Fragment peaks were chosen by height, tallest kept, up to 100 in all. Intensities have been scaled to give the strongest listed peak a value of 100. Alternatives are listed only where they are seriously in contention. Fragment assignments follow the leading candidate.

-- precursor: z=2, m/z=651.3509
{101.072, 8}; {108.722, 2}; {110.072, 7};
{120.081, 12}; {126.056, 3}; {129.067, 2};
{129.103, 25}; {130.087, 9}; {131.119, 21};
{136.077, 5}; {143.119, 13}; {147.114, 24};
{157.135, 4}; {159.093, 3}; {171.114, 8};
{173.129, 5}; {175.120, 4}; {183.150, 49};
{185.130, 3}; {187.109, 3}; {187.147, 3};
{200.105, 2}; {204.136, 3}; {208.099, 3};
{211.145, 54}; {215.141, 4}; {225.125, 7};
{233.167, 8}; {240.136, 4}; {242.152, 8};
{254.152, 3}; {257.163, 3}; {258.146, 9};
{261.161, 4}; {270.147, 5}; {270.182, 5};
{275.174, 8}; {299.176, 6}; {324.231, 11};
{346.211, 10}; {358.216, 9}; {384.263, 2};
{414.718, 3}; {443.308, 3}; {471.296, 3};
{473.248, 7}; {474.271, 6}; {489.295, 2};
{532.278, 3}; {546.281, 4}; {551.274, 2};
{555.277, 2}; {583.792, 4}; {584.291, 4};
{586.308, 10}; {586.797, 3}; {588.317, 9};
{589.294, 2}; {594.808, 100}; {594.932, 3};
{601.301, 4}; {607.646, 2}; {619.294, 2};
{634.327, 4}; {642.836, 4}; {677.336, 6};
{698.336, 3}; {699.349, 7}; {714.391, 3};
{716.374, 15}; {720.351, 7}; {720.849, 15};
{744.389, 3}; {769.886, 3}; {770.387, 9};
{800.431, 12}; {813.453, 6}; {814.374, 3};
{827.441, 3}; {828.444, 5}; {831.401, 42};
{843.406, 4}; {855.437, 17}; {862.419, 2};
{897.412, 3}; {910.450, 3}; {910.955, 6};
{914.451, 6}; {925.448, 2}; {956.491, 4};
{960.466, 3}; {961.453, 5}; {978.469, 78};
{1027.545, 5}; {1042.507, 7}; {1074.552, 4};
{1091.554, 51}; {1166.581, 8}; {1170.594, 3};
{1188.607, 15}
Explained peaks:
| m/z | ion |
|---|---|
| 147.114 | y1 |
| 275.174 | y2 |
| 346.211 | y3 |
| 474.271 | y4 |
| 588.317 | y5 |
| 716.374 | y6 |
| 831.401 | y7 |
| 978.469 | y8 |
| 1091.554 | y9 |
| 546.281 | y9 2+ |
| 1188.607 | y10 |
| 594.808 | y10 2+ |
| 211.145 | b2 |
| 324.231 | b3 |
| 471.296 | b4 |
| 714.391 | b6 |
| 956.491 | b8 |
| 129.103 | y1-H2O |
| 130.087 | y1-NH3 |
| 257.163 | y2-H2O |
| 258.146 | y2-NH3 |
| 699.349 | y6-NH3 |
| 814.374 | y7-NH3 |
| 960.466 | y8-H2O |
| 961.453 | y8-NH3 |
| 1170.594 | y10-H2O |
| 183.150 | a2 |
| 443.308 | a4 |
| 642.836 | p-NH3 2+ |
| 200.105 | int QA |
| 233.167 | int LF-CO |
| 261.161 | int LF |
| 358.216 | int PLF |
| 601.301 | int PLFDQ |
| 101.072 | immonium Q |
| 120.081 | immonium F |
Top candidate: LPLFDQNQAQK
Probability correct: 0.99
Also possible: none
Molecular formula: C58H92N16O18 | Monoisotopic mass: 1300.6776 Da | Error: +7.4 ppm | Source protein: TolC family protein (C3Y92_03615, A0A4P6HMP2) | Location: 330-340 | Measured neutral mass: 1300.687 Da | Order not fixed by the main ion series: none

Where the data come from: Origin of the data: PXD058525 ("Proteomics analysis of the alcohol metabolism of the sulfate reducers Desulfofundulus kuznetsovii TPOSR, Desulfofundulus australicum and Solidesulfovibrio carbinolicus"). The sample: material: cells; genotype: wild type; treatment: electron donor: methanol; dose: 20 mM; medium: sulfate basal medium with cobalt and vitamin B12; time: mid-exponential phase. The protein sample was treated with trypsin for digestion. Peptides were fragmented with HCD and the spectra were recorded on Orbitrap Exploris 480.